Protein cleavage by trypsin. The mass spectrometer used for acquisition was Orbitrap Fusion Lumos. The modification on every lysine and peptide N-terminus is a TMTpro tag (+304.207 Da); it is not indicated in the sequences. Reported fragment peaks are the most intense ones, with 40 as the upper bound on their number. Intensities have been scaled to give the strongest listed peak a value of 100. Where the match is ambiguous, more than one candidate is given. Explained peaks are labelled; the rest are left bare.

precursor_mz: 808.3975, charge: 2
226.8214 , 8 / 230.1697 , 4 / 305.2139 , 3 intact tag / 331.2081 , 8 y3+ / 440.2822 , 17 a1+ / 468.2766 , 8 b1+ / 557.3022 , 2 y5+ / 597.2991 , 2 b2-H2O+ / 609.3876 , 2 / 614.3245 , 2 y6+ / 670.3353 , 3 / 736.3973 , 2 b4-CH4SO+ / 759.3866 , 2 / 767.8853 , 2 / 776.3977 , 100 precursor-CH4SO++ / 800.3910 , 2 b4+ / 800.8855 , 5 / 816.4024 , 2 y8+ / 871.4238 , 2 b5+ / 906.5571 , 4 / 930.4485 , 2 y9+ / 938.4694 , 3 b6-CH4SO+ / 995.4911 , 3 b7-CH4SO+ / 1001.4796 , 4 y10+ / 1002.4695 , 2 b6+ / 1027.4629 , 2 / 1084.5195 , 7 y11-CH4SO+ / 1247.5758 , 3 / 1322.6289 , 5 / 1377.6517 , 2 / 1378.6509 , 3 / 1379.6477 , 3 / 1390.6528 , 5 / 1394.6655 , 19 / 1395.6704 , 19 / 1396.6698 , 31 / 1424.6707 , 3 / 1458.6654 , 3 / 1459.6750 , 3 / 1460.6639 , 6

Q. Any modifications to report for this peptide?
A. Yes, the peptide is modified: oxidation on M2.

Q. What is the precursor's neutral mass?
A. 1614.780 Da = 2 × (m/z − 1.00728).

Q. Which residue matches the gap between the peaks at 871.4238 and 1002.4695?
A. Delta = 131.0457; match: methionine (M) (residue mass 131.0405).

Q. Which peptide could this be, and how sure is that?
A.
1. YM(+15.99)ANAMGPEGVR: 99%

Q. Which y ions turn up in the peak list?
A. y3, y5, y6, y8, y9 and y10.

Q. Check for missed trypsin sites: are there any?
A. No missed cleavages.

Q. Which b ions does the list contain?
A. b1, b4, b5 and b6.

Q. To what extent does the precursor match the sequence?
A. The deviation from the calculated m/z of 808.3982 is -0.9 ppm.